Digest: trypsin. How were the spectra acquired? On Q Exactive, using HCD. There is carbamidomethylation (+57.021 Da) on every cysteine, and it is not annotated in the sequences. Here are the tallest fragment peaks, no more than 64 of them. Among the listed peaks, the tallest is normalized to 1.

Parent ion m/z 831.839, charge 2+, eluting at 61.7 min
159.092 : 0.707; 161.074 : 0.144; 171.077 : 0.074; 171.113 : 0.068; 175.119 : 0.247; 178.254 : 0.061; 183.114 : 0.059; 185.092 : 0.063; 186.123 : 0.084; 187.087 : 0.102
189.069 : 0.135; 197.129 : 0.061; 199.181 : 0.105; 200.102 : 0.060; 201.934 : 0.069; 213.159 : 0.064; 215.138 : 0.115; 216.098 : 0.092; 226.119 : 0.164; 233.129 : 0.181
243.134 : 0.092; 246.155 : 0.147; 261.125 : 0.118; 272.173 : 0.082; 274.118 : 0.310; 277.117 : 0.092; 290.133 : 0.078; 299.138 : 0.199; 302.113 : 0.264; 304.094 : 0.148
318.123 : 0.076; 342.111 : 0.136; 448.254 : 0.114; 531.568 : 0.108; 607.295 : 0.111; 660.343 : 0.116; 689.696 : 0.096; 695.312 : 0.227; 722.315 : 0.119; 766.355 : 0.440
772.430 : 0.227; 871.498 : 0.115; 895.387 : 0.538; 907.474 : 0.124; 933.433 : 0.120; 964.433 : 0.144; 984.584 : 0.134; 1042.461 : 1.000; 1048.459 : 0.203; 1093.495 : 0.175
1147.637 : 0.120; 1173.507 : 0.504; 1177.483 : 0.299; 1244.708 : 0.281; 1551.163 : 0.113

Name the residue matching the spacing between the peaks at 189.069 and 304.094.
The spacing comes out at 115.025. That corresponds to aspartate (D), residue mass 115.027.

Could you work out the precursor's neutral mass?
First m/z − 1.00728, then × 2: 1661.663 Da.

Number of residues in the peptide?
Residue count: 14.

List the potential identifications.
{"GMDWMFEACSTTAR": 0.99}

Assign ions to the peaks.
{"immonium W": 159.092, "a2": 161.074, "y1": 175.119, "b2": 189.069, "y2": 246.155, "internal DW-28": 274.118, "internal FE": 277.117, "internal STT": 290.133, "internal DW": 302.113, "b3": 304.094, "y4": 448.254, "y6": 695.312, "y7": 766.355, "y8": 895.387, "y9": 1042.461, "y10": 1173.507}

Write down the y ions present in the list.
y1, y2, y4, y6, y7, y8, y9 and y10.

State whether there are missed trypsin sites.
None.

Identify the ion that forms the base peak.
m/z 1042.461 corresponds to y9, i.e. the last 9 residues (FEACSTTAR), charge 1+.